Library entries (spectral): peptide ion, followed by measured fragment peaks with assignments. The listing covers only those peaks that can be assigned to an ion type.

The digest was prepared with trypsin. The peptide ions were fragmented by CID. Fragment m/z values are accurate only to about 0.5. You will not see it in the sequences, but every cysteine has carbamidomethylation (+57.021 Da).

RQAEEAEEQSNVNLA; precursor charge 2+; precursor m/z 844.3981
685.1 6 b6
686.4 15 b12^2+
743.3 26 b13^2+
796.2 3 b7-H2O
799.9 100 b14^2+
814.3 10 b7
815.4 6 b7 iso1
1003.2 4 y9
1071.3 10 b9
1072.3 4 b9 iso1
1371.4 20 b12
1372.3 10 b12 iso1
Probability: 99%